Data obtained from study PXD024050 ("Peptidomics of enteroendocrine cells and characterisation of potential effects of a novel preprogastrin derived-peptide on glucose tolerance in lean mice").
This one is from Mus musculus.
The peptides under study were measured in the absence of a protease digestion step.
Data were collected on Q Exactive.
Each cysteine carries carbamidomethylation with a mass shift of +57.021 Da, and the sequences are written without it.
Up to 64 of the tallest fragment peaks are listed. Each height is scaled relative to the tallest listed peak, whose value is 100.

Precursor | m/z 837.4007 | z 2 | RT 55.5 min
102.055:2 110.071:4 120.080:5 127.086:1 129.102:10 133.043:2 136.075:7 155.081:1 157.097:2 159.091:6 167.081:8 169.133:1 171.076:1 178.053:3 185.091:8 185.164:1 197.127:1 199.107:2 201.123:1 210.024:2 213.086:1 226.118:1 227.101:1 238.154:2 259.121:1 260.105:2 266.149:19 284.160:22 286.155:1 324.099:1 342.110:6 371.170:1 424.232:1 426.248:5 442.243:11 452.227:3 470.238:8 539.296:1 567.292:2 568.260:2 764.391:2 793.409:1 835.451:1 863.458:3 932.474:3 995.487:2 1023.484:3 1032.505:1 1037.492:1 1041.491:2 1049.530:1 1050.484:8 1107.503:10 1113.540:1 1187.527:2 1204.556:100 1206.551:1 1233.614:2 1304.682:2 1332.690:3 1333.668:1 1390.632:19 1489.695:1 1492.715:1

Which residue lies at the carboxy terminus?
It is tyrosine (Y).

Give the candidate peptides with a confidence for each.
1. PSVWPGPCRPVVCY	high, 99%

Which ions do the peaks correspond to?
1204.556: y10
284.160: b3
1390.632: y11
266.149: b3-H2O
442.243: a4
1107.503: y9
185.091: b2
470.238: b4
1050.484: y8
167.081: b2-H2O
136.075: Y immonium
342.110: y2
159.091: W immonium
452.227: b4-H2O
1332.690: b12
133.043: C(cam) immonium
157.097: a2
568.260: int. PGPCR
1187.527: y10-NH3
1304.682: a12
260.105: int. VC
567.292: b5
1233.614: b11
155.081: int. PG
127.086: int. PG-CO
1489.695: y12
1492.715: b13
169.133: int. PV-CO
324.099: y2-H2O
286.155: int. VW
197.127: int. PV
1037.492: b9
539.296: a5

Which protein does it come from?
Small proline-rich protein 2A1 (Sprr2a1, Q9CQK8), residues 47 to 60.